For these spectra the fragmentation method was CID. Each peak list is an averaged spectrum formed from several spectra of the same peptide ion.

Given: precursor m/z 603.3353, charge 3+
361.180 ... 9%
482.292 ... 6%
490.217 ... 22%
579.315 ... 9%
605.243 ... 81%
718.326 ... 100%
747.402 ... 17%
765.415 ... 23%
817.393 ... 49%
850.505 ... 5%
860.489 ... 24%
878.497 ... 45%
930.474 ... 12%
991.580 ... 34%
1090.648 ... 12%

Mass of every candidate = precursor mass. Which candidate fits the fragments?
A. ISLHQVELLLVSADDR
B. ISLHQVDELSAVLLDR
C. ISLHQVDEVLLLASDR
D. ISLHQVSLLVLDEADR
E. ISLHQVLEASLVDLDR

D

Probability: 99%
Fragment matches:
m/z 361.180: y3
m/z 490.217: y4
m/z 605.243: y5
m/z 718.326: y6
m/z 817.393: y7
m/z 930.474: y8
m/z 579.315: b5
m/z 765.415: b7
m/z 878.497: b8
m/z 991.580: b9
m/z 1090.648: b10
m/z 747.402: b7-H2O
m/z 860.489: b8-H2O
m/z 850.505: a8